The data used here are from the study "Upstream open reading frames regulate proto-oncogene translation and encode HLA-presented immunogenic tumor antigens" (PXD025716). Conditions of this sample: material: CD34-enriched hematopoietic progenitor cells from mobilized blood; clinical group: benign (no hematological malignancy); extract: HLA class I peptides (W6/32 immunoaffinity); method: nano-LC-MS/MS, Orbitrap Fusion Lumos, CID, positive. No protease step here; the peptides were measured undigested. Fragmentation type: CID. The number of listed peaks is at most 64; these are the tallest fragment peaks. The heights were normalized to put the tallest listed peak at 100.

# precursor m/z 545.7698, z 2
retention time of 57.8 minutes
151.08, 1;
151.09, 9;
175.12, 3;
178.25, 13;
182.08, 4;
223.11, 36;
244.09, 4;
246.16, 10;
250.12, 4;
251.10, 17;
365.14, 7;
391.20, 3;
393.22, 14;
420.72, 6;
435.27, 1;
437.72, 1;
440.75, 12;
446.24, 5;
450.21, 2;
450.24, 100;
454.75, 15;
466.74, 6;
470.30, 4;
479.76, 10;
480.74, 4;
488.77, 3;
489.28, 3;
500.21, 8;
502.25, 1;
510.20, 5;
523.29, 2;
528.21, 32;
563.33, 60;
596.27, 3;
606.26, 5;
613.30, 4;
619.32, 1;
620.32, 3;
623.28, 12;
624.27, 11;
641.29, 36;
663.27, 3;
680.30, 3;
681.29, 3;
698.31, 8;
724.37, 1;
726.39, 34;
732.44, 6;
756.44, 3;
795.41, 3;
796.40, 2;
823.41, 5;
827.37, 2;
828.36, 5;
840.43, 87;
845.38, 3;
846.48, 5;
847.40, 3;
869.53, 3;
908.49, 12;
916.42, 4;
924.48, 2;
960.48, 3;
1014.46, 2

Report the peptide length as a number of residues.
The peptide is 9 residues long.

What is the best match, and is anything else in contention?
#1 SYNYLGFAR: 0.99

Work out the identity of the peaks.
175.12 = y1+; 223.11 = a2+; 246.16 = y2+; 251.10 = b2+; 365.14 = b3+; 391.20 = internal-NYL; 393.22 = y3+; 420.72 = y7++; 450.24 = y4+; 500.21 = a4+; 502.25 = y8++; 510.20 = b4-H2O+; 528.21 = b4+; 563.33 = y5+; 613.30 = a5+; 623.28 = b5-H2O+; 624.27 = b5-NH3+; 641.29 = b5+; 680.30 = b6-H2O+; 681.29 = b6-NH3+; 698.31 = b6+; 726.39 = y6+; 823.41 = y7-NH3+; 827.37 = b7-H2O+; 828.36 = b7-NH3+; 840.43 = y7+; 845.38 = b7+; 916.42 = b8+
Likely interfering peptide: NENPLRALY (2+, m/z 545.29): 182.08 = y1+; 244.09 = b2+; 724.37 = b6+; 732.44 = y6+; 795.41 = b7+; 846.48 = y7+; 908.49 = b8+